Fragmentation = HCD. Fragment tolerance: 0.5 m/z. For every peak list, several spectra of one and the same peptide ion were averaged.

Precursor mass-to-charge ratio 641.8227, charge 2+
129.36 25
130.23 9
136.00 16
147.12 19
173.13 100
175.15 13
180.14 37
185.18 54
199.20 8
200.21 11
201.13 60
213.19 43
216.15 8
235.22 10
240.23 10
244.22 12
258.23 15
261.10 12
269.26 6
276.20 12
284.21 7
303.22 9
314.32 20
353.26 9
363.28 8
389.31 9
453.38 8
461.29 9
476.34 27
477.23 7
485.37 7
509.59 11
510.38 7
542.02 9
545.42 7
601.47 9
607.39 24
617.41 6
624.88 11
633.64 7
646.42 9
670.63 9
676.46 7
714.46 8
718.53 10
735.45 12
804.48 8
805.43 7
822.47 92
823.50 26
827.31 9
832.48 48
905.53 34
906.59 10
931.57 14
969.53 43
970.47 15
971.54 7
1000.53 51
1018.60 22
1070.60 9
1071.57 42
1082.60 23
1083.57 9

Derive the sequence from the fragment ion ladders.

The precursor ion at m/z 641.8227 carries charge 2+, so its neutral mass is 1281.631 Da.

The y series goes from the C-terminus, and its starting value is water plus a proton (19.018):
y1 147.12: +128.10 = K/Q
y2 276.20: +129.08 = E
y3 389.31: +113.11 = L/I
y4 476.34: +87.03 = S
y5 607.39: +131.05 = M
y6 735.45: +128.06 = K/Q
y7 822.47: +87.02 = S
y8 969.53: +147.06 = a mass that would fit F, or M(+15.99)
y9 1082.60: +113.07 = L/I
MH+ exceeds the last y ion by 200.04, corresponding to a gap consistent with A + E, or C + P, or L/I + S, or T + V

b fragments, read from the N-terminus, starting with one proton (1.007):
b2 201.13: +200.12 = a gap consistent with A + E, or C + P, or L/I + S, or T + V
b3 314.32: +113.19 = L/I
b4 461.29: +146.97 = a mass that would fit F, or M(+15.99)
b6 676.46: +215.17 = a gap consistent with K/Q + S, or N + T

So far the sequence reads [200.12 Da]L[146.97 Da]S(K/Q)MSLE(K/Q), with masses in place of the unread parts. L = Leu or Ile.

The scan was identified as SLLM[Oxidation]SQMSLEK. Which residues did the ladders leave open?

200.12 Da is SL, whose residues add up to 200.116.
146.97 Da is M[Oxidation], whose residues add up to 147.035.
Its calculated mass is 1281.631 Da, and the precursor gives 1281.631.

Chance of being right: 0.99
Annotation:
147.12 y1
276.20 y2
389.31 y3
476.34 y4
607.39 y5
735.45 y6
822.47 y7
969.53 y8
485.37 y8²⁺
1082.60 y9
542.02 y9²⁺
201.13 b2
314.32 b3
461.29 b4
676.46 b6
258.23 y2-H2O
804.48 y7-H2O
173.13 a2
477.23 y4+i
823.50 y7+i
970.47 y8+i
1083.57 y9+i